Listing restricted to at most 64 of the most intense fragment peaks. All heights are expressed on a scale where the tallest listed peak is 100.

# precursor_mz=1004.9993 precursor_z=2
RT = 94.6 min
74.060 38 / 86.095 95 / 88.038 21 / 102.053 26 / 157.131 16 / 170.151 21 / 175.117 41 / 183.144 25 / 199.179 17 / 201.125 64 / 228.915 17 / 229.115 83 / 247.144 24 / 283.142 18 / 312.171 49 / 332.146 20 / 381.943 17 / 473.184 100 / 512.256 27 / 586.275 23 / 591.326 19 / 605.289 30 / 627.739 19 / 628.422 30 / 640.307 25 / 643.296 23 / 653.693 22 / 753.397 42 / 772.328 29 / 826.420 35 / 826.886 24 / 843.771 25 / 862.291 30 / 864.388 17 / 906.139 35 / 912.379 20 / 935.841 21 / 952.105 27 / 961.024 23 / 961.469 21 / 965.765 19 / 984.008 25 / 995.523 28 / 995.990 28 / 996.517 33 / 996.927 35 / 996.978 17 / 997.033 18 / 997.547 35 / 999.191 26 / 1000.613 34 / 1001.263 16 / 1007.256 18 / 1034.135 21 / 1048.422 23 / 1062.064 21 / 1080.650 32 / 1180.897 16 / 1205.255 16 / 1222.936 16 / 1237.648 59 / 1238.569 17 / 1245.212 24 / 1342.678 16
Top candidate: DIEDLGELEEILQAEHR
Confidence: almost certain, 99%
Mods: none; Calculated monoisotopic mass: 2007.9749 Da; Error: +4.5 ppm; Intensity explained: 42%; Bond coverage: 11 of 16; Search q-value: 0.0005; Protein match: Electron transfer flavoprotein alpha subunit (etfA1, I3R858); Protein positions: 20-36; Protein's organism: Haloferax mediterranei; Precursor neutral mass: 2007.984 Da; Order not fixed by the main ion series: D1-I2, L8-E9, E10-I11, A14-H16
Assigned peaks: 86.095 -> imm. L/I, 88.038 -> a1, 175.117 -> y1, 201.125 -> a2, 229.115 -> b2, 473.184 -> b4, 512.256 -> y4, 586.275 -> b5, 640.307 -> y5, 643.296 -> b6, 753.397 -> y6, 772.328 -> b7, 826.420 -> y14++, 995.523 -> y8, 995.990 -> precursor-H2O++, 996.517 -> y8 13C, 1237.648 -> y10, 1238.569 -> b11-H2O

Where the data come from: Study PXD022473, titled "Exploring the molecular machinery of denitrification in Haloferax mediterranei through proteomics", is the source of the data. Sample from Haloferax mediterranei ATCC 33500. Experimental condition: strain: R-4 (ATCC 33500); material: membrane fraction (detergent micelles); genotype: wild type; treatment: anaerobic with 50 mM nitrate (denitrifying); time: 6 days anaerobic incubation; medium: 20% salt water with 0.5% yeast extract; extract: Triton X-100 solubilised membrane proteins; method: reversed-phase peptide LC, positive ESI QTOF, Auto MS/MS. Digest: trypsin. Fragmentation method: CID.